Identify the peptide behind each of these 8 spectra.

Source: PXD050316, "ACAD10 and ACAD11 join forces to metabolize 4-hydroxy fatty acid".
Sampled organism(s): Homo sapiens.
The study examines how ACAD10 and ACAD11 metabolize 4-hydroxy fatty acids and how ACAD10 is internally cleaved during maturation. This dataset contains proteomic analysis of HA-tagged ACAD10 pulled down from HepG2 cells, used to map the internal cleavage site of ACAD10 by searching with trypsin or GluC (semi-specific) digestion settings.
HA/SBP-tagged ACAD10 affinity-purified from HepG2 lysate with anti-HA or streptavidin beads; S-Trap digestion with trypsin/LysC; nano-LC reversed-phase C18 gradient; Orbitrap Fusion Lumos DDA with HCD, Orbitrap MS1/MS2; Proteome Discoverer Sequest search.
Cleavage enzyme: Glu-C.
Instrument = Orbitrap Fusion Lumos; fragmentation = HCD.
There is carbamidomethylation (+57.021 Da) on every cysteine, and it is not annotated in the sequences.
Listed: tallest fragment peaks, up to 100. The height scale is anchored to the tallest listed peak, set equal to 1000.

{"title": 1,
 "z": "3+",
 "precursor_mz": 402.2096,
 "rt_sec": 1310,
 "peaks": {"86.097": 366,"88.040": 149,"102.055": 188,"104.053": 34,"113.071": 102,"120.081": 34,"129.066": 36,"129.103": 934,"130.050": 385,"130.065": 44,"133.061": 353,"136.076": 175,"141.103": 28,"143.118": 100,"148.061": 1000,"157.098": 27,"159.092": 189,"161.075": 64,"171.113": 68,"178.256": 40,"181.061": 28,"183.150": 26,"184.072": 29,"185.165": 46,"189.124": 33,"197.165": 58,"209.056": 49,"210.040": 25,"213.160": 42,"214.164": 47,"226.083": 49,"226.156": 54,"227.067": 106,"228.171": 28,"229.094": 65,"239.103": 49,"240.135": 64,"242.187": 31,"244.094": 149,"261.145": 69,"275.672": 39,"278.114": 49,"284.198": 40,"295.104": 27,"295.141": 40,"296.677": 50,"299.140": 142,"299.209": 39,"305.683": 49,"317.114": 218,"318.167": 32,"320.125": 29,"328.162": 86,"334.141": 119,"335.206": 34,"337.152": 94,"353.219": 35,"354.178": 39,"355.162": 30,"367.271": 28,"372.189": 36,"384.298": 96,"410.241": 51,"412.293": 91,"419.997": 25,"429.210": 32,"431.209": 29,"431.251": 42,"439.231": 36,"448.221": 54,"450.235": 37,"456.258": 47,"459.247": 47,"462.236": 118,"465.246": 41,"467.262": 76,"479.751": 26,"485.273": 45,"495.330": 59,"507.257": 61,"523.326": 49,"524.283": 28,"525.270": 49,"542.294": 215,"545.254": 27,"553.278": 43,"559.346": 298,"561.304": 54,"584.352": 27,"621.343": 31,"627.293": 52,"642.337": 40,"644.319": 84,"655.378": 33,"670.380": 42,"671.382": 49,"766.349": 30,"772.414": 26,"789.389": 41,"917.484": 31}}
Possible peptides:
#1 VGMKNNVKWE | 99%
Calculated monoisotopic mass: 1203.6070 Da
Explained intensity: 40%
Bond coverage: 8 of 9
From protein: Large ribosomal subunit protein bL9m (MRPL9, Q9BYD2)
Assignments: E immonium = 102.055 | M immonium = 104.053 | a2 = 129.103 | y1-H2O = 130.050 | y1 = 148.061 | b2 = 157.098 | W immonium = 159.092 | int(NNV) = 328.162 | y2 = 334.141 | int(GMKN) = 431.209 | int(KNNV) = 456.258 | y7++ = 459.247 | y3 = 462.236 | y9++ = 553.278 | y4 = 561.304 | b6-NH3 = 627.293 | b6 = 644.319 | y6 = 789.389 | y7 = 917.484

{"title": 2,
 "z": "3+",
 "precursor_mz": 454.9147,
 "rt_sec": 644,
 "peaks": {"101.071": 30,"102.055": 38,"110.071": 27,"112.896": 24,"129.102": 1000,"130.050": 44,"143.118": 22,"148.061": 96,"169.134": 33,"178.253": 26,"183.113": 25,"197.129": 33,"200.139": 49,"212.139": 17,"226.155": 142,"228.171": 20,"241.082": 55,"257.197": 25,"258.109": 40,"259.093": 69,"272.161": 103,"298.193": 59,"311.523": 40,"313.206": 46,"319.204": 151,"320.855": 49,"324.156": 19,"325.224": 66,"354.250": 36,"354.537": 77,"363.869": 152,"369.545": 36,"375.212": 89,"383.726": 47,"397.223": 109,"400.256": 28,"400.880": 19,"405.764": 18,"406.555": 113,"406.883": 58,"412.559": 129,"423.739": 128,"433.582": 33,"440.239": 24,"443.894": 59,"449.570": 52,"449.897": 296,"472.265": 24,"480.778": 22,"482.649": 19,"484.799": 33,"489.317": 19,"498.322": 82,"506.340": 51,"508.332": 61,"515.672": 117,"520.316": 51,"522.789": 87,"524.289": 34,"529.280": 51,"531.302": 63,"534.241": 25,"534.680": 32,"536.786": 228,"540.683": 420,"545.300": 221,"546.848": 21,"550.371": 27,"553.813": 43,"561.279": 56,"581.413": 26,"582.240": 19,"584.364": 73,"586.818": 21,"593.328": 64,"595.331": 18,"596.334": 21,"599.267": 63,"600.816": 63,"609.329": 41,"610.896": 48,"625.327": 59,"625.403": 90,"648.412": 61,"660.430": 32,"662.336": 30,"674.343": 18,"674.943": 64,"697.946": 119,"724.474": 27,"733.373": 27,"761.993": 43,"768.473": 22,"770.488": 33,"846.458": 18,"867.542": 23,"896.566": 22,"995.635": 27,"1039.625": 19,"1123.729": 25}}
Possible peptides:
#1 LKM(+15.99)QLAKKEEE | 90%
Calculated monoisotopic mass: 1361.7225 Da
Explained intensity: 10%
Bond coverage: 7 of 10
Assignments: Q immonium = 101.071 | E immonium = 102.055 | y1-H2O = 130.050 | y1 = 148.061 | y2-H2O = 259.093 | b3-CH4SO = 325.224 | parent-CH4SO+++ = 433.582 | y9-CH4SO++ = 529.280 | y4 = 534.241 | y9++ = 561.279 | y10-CH4SO++ = 593.328 | y10++ = 625.327 | y5 = 662.336 | y6 = 733.373 | y7 = 846.458

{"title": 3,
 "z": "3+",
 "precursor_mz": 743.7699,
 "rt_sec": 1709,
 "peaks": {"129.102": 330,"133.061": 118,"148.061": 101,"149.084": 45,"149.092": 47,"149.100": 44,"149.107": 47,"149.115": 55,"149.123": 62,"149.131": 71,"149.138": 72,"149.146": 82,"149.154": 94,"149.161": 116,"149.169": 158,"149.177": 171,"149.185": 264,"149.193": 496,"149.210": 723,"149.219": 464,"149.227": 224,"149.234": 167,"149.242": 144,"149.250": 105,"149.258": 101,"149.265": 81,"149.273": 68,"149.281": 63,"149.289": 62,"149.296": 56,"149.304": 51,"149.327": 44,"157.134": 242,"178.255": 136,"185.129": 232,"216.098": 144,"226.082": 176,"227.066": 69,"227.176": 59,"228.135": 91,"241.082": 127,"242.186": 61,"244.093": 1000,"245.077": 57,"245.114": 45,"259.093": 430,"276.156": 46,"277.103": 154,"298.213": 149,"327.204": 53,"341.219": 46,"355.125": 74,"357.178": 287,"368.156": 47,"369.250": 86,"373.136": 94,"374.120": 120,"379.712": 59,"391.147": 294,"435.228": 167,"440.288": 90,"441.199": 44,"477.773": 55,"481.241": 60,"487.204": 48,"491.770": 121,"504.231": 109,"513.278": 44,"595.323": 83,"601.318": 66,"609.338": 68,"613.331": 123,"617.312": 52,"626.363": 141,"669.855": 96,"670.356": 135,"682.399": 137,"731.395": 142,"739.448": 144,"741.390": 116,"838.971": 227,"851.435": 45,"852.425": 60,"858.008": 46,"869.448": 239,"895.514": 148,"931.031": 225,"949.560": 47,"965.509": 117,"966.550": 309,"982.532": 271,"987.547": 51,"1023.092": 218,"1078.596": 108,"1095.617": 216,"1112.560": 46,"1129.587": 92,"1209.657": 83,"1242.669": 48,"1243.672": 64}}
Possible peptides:
#1 ALLAALGYKNVKKQPTGLSKE | 90%
Calculated monoisotopic mass: 2228.2893 Da
Explained intensity: 18%
Bond coverage: 9 of 20
From protein: Multiple myeloma tumor-associated protein 2 (MMTAG2, Q9BU76)
Assignments: y1 = 148.061 | a2 = 157.134 | b2 = 185.129 | y2 = 276.156 | b3 = 298.213 | b4 = 369.250 | b5 = 440.288 | y6-NH3 = 617.312 | y19+++ = 682.399 | y7 = 731.395 | y15++ = 838.971 | y16++ = 895.514 | y17++ = 931.031 | y18++ = 966.550 | y9 = 987.547 | y19++ = 1023.092

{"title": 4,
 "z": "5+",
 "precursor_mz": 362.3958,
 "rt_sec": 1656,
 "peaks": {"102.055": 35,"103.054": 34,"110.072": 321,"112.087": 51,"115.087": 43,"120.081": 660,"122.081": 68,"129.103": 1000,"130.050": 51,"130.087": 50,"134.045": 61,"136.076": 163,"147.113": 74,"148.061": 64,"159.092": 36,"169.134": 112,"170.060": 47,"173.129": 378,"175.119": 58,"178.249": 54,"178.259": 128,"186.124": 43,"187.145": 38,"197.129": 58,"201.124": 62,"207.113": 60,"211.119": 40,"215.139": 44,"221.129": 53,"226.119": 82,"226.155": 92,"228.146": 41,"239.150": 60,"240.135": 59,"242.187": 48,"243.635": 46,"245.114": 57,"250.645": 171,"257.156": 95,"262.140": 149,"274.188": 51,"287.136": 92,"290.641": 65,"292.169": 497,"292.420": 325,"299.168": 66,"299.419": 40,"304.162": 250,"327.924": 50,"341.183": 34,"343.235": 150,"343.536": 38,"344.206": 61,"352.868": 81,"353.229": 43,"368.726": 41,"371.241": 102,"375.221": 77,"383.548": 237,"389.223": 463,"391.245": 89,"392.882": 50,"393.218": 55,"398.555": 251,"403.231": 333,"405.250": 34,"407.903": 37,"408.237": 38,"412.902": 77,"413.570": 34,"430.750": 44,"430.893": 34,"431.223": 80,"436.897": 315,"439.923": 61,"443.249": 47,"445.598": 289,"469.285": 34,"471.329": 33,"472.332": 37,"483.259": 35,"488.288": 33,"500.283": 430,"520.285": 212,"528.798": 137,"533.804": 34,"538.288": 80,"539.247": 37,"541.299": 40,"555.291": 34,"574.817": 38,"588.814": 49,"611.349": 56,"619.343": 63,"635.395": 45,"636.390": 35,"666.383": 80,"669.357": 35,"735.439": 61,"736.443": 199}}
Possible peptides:
#1 (+42.01)-MRRFLRPGHDPVRE | 99%
Calculated monoisotopic mass: 1806.9424 Da
Explained intensity: 33%
Bond coverage: 7 of 13
From protein: LLGL scribble cell polarity complex component 2 (LLGL2, Q6P1M3)
Assignments: E immonium = 102.055 | H immonium = 110.072 | R-NH3 immonium = 112.087 | F immonium = 120.081 | y1-H2O = 130.050 | y1 = 148.061 | b3++ = 243.635 | y4++ = 250.645 | y2-NH3 = 287.136 | y2 = 304.162 | b8+++ = 352.868 | int(PVR) = 353.229 | b9+++ = 398.555 | y3 = 403.231 | b10+++ = 436.897 | b6-NH3++ = 443.249 | y4-NH3 = 483.259 | y4 = 500.283 | b8-NH3++ = 520.285 | b8++ = 528.798 | b9-NH3++ = 588.814

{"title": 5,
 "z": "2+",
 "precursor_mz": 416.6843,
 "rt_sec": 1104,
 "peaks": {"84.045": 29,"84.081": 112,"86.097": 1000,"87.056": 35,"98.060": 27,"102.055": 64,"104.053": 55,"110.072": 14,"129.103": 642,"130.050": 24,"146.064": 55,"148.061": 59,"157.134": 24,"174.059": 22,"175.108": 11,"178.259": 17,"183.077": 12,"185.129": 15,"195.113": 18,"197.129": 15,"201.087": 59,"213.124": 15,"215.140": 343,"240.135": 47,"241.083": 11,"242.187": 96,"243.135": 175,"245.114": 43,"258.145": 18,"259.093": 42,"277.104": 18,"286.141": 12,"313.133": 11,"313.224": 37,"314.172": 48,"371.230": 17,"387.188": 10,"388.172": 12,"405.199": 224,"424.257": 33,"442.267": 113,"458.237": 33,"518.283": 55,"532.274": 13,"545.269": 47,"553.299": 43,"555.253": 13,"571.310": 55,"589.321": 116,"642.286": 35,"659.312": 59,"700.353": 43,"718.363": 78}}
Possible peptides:
#1 (+42.01)-MNSGRPE | 90%
Calculated monoisotopic mass: 831.3545 Da
Explained intensity: 13%
Bond coverage: 5 of 6
From protein: Zinc finger CCHC domain-containing protein 17 (ZCCHC17, Q9NP64)
Assignments: E-H2O immonium = 84.045 | N immonium = 87.056 | E immonium = 102.055 | M immonium = 104.053 | y1-H2O = 130.050 | a1 = 146.064 | y1 = 148.061 | b1 = 174.059 | y2 = 245.114 | y4 = 458.237 | y5 = 545.269 | y6-NH3 = 642.286 | y6 = 659.312

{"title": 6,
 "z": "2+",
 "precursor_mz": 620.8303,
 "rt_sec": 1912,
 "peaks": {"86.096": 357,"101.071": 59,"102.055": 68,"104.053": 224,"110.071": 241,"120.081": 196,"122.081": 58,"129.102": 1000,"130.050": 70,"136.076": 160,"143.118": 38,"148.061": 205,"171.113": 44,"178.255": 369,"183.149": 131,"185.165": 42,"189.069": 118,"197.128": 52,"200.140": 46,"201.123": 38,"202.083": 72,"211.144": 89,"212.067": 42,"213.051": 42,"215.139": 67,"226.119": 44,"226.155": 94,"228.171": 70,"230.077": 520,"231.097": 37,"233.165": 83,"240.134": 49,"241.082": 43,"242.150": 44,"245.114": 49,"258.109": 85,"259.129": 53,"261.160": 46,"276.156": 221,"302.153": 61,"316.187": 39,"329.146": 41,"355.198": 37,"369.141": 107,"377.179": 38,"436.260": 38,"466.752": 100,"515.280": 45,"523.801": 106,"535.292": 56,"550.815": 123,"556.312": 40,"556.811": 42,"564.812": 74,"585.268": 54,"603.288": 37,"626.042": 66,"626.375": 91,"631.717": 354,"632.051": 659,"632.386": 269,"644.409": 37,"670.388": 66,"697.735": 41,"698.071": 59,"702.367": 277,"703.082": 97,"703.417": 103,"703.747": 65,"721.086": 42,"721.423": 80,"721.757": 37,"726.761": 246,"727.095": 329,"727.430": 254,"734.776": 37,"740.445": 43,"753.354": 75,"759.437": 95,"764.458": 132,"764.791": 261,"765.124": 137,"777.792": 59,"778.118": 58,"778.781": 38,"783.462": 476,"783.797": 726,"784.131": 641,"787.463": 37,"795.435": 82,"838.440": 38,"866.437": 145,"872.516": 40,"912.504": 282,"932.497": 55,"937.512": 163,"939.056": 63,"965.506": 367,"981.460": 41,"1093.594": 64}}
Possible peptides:
#1 (-17.03)-QEQLDRIVKE | 90%
Calculated monoisotopic mass: 1239.6459 Da
Explained intensity: 17%
Bond coverage: 8 of 9
From protein: Bromodomain-containing protein 7 (BRD7, Q9NPI1)
Assignments: L/I immonium = 86.096 | Q immonium = 101.071 | E immonium = 102.055 | y1-H2O = 130.050 | y1 = 148.061 | b2 = 241.082 | y2-NH3 = 259.129 | y2 = 276.156 | b3 = 369.141 | b6++ = 377.179 | y9-H2O++ = 556.312 | y9-H2O++ isotope = 556.811 | y5 = 644.409 | b6 = 753.354 | y6 = 759.437 | a7 = 838.440 | b7 = 866.437 | y7 = 872.516 | a8 = 937.512 | b8 = 965.506 | b9 = 1093.594

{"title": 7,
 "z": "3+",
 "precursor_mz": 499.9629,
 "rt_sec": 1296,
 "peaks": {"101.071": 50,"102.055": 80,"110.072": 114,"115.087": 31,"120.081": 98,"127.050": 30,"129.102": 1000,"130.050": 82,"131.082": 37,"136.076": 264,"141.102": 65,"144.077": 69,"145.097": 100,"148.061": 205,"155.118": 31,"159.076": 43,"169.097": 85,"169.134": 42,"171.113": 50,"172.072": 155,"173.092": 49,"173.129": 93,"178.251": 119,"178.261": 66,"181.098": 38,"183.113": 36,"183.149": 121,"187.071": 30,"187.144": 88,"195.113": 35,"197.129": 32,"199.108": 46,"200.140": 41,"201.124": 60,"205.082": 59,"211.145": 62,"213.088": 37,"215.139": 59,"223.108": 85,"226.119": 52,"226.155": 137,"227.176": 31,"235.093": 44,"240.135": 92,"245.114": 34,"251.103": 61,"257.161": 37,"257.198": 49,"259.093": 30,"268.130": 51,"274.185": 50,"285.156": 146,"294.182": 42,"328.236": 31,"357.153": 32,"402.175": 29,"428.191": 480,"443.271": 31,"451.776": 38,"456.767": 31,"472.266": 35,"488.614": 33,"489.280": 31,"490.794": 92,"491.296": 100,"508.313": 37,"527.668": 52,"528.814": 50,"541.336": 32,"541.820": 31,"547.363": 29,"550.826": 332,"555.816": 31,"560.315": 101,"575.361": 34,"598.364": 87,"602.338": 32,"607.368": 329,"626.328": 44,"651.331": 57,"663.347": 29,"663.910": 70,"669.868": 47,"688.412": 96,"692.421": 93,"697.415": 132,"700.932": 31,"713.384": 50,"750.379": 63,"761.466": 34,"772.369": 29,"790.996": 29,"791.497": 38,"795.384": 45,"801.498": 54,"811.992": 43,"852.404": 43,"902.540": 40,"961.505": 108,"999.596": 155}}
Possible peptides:
#1 NGLLTPTLKAKRGE | 99%
Calculated monoisotopic mass: 1496.8675 Da
Explained intensity: 31%
Bond coverage: 13 of 13
From protein: Long-chain-fatty-acid--CoA ligase 5 (ACSL5, Q9ULC5)
Assignments: E immonium = 102.055 | y1-H2O = 130.050 | a2 = 144.077 | y1 = 148.061 | b2 = 172.072 | y3++ = 181.098 | y2-H2O = 187.071 | y2 = 205.082 | a3 = 257.161 | b3-NH3 = 268.130 | b3 = 285.156 | int(KAK) = 328.236 | y8++ = 451.776 | y4 = 489.280 | y9-H2O++ = 491.296 | y10-H2O++ = 541.820 | y10++ = 550.826 | y5 = 560.315 | y11-H2O++ = 598.364 | y11++ = 607.368 | y12++ = 663.910 | y6 = 688.412 | y13++ = 692.421 | y7 = 801.498 | y8 = 902.540 | y9 = 999.596

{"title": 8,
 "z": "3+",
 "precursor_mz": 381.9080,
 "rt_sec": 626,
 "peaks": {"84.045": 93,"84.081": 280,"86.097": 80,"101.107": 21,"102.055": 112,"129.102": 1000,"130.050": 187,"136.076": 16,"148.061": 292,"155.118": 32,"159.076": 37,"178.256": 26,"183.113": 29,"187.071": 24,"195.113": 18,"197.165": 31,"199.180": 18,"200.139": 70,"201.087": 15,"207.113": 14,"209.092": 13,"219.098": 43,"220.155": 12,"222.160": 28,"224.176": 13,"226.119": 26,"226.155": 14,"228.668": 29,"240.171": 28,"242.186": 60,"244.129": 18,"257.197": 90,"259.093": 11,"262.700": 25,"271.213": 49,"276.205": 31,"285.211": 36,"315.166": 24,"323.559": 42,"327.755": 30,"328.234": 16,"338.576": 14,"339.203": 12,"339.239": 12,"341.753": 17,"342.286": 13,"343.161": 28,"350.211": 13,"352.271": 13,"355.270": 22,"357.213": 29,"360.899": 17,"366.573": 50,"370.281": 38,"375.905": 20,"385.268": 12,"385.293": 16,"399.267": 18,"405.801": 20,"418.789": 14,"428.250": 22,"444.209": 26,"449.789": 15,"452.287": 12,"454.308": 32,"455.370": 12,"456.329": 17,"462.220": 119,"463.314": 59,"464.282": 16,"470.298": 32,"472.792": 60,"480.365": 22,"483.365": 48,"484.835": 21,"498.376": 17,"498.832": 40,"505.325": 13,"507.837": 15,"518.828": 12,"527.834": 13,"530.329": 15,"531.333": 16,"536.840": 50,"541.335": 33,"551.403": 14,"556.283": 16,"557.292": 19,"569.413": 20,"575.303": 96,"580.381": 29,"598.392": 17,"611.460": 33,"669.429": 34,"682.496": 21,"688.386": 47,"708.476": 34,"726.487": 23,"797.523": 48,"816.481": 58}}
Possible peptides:
#1 AKKKLLKDAE | 99%
Calculated monoisotopic mass: 1142.7023 Da
Explained intensity: 51%
Bond coverage: 9 of 9
From protein: Myosin-10 (MYH10, P35580)
Assignments: E-H2O immonium = 84.045 | K-NH3 immonium = 84.081 | L/I immonium = 86.097 | K immonium = 101.107 | E immonium = 102.055 | y1-H2O = 130.050 | y1 = 148.061 | b2-NH3 = 183.113 | b2 = 200.139 | y2-H2O = 201.087 | y2 = 219.098 | b4-NH3++ = 220.155 | b4++ = 228.668 | b5-H2O++ = 276.205 | b5++ = 285.211 | int(KDA) = 315.166 | b3 = 328.234 | b6++ = 341.753 | int(KLL) = 355.270 | int(LKD) = 357.213 | int(KKL) = 370.281 | parent-H2O+++ = 375.905 | int(KKK) = 385.293 | b7++ = 405.801 | int(LKDA) = 428.250 | y4-H2O = 444.209 | b8-H2O++ = 454.308 | b4 = 456.329 | y4 = 462.220 | b8++ = 463.314 | y8-NH3++ = 464.282 | int(LLKD) = 470.298 | y8++ = 472.792 | int(KKLL) = 483.365 | int(KKKL) = 498.376 | b9++ = 498.832 | y9-H2O++ = 527.834 | y9++ = 536.840 | b5-H2O = 551.403 | y5-H2O = 557.292 | b5 = 569.413 | y5 = 575.303 | b6 = 682.496 | y6 = 688.386 | y7 = 816.481